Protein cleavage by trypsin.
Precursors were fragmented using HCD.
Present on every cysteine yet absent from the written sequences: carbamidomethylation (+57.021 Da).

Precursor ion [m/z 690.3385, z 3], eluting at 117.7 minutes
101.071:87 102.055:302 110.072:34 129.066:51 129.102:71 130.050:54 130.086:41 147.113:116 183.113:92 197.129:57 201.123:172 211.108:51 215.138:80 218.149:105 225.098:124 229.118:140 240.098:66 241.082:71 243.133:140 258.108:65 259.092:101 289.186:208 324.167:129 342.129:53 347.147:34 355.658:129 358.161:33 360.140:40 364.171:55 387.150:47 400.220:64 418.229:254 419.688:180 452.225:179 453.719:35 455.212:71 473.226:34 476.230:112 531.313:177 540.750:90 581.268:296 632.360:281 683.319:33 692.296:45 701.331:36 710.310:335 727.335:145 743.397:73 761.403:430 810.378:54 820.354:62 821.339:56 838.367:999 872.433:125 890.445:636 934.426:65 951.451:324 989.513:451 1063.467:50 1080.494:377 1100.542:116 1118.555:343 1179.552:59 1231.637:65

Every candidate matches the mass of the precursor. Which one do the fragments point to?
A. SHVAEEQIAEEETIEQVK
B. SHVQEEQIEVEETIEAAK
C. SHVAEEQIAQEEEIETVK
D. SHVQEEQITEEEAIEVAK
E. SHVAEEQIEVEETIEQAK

Final answer: B, SHVQEEQIEVEETIEAAK. How many b and y ions match? 4 for A, 24 for B, 3 for C, 14 for D and 4 for E.

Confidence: 99%
Peak assignments: Q immonium at 101.071; E immonium at 102.055; H immonium at 110.072; y1-H2O+ at 129.102; y1-NH3+ at 130.086; y1+ at 147.113; internal-TI-H2O at 197.129; y2-NH3+ at 201.123; internal-EV-H2O at 211.108; internal-TI at 215.138; y2+ at 218.149; b2+ at 225.098; internal-EV at 229.118; internal-QE-H2O at 240.098; internal-EE-H2O at 241.082; internal-IE at 243.133; internal-QE at 258.108; internal-EE at 259.092; y3+ at 289.186; b3+ at 324.167; internal-EET-H2O at 342.129; b6-NH3++ at 347.147; b6++ at 355.658; internal-EVE at 358.161; internal-EET at 360.140; internal-QEE at 387.150; y4-H2O+ at 400.220; y4+ at 418.229; b7++ at 419.688; b4+ at 452.225; internal-EETI at 473.226; b8++ at 476.230; y5+ at 531.313; b9++ at 540.750; b5+ at 581.268; y6+ at 632.360; b6-H2O+ at 692.296; b6+ at 710.310; y7-H2O+ at 743.397; y7+ at 761.403; a7+ at 810.378; b7-H2O+ at 820.354; b7-NH3+ at 821.339; b7+ at 838.367; y8-H2O+ at 872.433; y8+ at 890.445; b8-NH3+ at 934.426; b8+ at 951.451; y9+ at 989.513; b9-NH3+ at 1063.467; b9+ at 1080.494; y10-H2O+ at 1100.542; y10+ at 1118.555; b10+ at 1179.552; y11+ at 1231.637